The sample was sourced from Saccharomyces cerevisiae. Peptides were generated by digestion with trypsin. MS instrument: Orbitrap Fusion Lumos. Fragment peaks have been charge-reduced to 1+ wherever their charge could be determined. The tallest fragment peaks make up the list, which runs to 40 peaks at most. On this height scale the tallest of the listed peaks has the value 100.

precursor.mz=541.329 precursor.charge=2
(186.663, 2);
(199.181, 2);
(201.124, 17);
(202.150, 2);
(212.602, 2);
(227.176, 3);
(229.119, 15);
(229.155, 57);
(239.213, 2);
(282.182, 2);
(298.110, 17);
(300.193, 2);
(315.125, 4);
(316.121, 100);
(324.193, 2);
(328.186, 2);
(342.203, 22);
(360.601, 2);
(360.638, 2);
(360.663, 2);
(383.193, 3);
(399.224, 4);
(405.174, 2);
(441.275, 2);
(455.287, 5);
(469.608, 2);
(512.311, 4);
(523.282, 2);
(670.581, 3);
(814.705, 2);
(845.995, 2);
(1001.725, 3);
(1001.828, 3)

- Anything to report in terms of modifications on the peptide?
  No modification to report.

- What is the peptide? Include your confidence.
  1. DLLLLDVAPL | 99%

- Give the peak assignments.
  y2	229.155
b3	342.203
a2	201.124
b2	229.119
b4	455.287
internal LDVA	399.224
internal LL	227.176
internal DVAP	383.193
internal LDV	328.186
y3	300.193
internal LLDV	441.275
internal LL-CO	199.181
b3-H2O	324.193
y3-H2O	282.182

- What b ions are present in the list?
  b2, b3 and b4.